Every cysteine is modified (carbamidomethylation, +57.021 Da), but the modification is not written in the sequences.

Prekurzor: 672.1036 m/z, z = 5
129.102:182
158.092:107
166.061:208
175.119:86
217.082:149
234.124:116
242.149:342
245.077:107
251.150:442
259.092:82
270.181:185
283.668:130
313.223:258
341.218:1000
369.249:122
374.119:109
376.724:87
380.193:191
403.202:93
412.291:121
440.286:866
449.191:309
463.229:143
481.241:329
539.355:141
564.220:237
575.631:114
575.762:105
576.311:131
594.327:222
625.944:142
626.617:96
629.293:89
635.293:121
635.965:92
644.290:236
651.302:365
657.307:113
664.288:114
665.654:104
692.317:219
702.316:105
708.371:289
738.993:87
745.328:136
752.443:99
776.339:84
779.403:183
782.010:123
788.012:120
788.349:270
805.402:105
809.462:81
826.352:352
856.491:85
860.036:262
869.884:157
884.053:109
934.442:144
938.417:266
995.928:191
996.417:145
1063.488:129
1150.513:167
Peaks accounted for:
175.119: y1 +R
449.191: y3 +NC
564.220: y4 +D
692.317: y5 +K
805.402: y6 +I
403.202: y6^2
934.442: y7 +E
1063.488: y8 +E
1150.513: y9 +S
575.762: y9^2
644.290: y10^2 +H
788.349: y12^2 +CK
869.884: y13^2 +Y
938.417: y14^2 +H
625.944: y14^3
995.928: y15^2 +D
664.288: y15^3
788.012: y18^3 +EEI
826.352: y19^3 +D
860.036: y20^3 +T
251.150: b2 +IH
380.193: b3 +E
481.241: b4 +T
594.327: b5 +I
708.371: b6 +N
779.403: b7 +A
158.092: y1-NH3
635.293: y10-H2O^2
463.229: b4-H2O
576.311: b5-H2O
217.082: int TD
245.077: int DE
259.092: int EE
374.119: int DEE
Best match: IHETINATDEEIDHYCKHSEEIKDNCR
Est. probability: 0.99
Formula: C138H214N42O52S2
Theoretical neutral mass: 3355.4834 Da
Mass error: -0.5 ppm
Matched intensity: 52%
Source protein: Protein SIX6OS1 (SIX6OS1, Q8N1H7)
Species: Homo sapiens
Neutral mass: 3355.482 Da
Order taken from the database: I1-H2, E10-I12, C16-K17, N25-C26

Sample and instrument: Organism(s): Homo sapiens. Experimental condition: clinical group: histologically normal; time: fetal; material: ovary; extract: basic reversed-phase peptide fractionation; method: basic reversed-phase fractionation, LTQ Orbitrap Elite; fraction: 18. Digestion: trypsin. Note that fragmentation was by HCD.